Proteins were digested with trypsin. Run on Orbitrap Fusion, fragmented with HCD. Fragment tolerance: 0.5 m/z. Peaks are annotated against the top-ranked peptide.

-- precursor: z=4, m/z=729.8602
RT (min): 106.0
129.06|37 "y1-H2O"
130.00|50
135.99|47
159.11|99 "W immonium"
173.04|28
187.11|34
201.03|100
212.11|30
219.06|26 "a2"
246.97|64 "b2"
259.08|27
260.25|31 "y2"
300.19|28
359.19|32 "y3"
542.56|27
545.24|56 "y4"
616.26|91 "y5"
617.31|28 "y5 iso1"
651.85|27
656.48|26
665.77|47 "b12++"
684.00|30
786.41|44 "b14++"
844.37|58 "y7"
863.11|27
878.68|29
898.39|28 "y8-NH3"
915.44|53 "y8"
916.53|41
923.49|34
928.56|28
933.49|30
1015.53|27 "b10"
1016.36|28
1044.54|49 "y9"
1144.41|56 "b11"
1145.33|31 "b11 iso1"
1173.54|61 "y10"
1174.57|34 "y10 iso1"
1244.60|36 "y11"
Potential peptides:
  MDPTRGQSAAEWLQTAEEADIAWVLK [almost certain, 99%]
Modified residues: none
Formula: C128H198N34O42S
Calculated monoisotopic mass: 2915.4124 Da
Backbone bonds with an ion: 14 of 25
Observed mass: 2915.412 Da
Residues the ladder does not order: M1-D2, P3-A10, L13-Q14, D20-I21, L25-K26